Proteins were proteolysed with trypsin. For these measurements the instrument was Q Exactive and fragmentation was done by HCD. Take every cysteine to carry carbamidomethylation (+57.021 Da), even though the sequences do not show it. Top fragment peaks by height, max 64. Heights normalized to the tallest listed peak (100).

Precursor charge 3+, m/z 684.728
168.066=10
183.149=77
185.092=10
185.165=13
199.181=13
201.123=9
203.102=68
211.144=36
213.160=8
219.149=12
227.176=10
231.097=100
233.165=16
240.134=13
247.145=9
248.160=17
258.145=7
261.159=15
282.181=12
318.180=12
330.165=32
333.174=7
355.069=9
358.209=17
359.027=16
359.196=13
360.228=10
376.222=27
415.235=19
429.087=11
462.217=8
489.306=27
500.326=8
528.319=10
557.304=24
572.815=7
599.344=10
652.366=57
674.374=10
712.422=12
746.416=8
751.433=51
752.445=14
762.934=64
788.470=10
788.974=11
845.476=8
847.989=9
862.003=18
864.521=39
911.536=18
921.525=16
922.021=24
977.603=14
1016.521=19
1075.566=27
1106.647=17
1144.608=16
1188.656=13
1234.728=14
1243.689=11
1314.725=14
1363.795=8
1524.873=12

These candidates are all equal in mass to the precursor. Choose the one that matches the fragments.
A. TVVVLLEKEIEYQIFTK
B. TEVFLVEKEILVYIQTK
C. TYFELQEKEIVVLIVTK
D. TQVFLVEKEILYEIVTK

Chosen: B (TEVFLVEKEILVYIQTK). For the b and y ions, the match counts are 2 for A, 17 for B, 1 for C and 2 for D.

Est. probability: 0.99
What each peak is: int. LV-CO (185.17), int. IL-CO (199.18), a2 (203.10), int. LV (213.16), int. VF-CO (219.15), int. IL (227.18), b2 (231.10), int. FL-CO (233.17), int. EK-H2O (240.13), int. VF (247.15), y2 (248.16), int. EK (258.15), int. FL (261.16), b3 (330.17), y3-H2O (358.21), y3-NH3 (359.20), int. VFL (360.23), y3 (376.22), y4 (489.31), y5 (652.37), y6 (751.43), y13++ (788.47), y13++ isotope (788.97), y14++ (862.00), y7 (864.52), y15++ (911.54), y8 (977.60), b9 (1075.57), y9 (1106.65), b10 (1188.66), y10 (1234.73), y11 (1363.80)